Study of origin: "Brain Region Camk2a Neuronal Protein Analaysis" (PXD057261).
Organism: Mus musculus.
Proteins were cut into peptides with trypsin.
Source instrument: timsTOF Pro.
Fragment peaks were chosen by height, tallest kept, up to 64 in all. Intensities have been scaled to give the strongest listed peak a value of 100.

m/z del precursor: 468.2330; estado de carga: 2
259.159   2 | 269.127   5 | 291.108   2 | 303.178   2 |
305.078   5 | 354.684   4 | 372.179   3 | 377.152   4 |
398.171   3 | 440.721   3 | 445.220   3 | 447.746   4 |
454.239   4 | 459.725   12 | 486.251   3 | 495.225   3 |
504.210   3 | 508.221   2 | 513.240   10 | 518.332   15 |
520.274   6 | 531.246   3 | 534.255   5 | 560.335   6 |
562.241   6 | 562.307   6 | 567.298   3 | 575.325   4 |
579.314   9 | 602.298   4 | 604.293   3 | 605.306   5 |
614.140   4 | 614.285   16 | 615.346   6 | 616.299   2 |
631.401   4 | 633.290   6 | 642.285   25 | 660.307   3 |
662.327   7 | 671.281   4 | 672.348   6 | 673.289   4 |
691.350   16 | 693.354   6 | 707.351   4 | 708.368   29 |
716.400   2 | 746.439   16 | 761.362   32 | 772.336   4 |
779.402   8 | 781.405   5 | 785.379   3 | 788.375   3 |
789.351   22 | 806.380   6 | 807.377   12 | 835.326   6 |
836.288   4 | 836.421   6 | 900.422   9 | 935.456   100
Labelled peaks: y4 (579.31); y5 +E (708.37); y5²⁺ (354.68); y6 +A (779.40); y7 +G (836.42); b5 (513.24); b6 +E (642.29); b7 +F (789.35); y4-NH3 (562.31); y5-NH3 (691.35); b5-H2O (495.23); b7-NH3 (772.34); a6 (614.29); p-NH3²⁺ (459.73); p (935.46)
Candidate: [+27.9949]-AGAEREFK
Assignment confidence: fairly confident, 90%
Modified residues: formylation on the N-terminus | Molecular formula: C40H62N12O14 | Precursor mass error: +0.6 ppm | Explained intensity: 50% | Cleavages seen: 7 of 7 | Measured neutral mass: 934.451 Da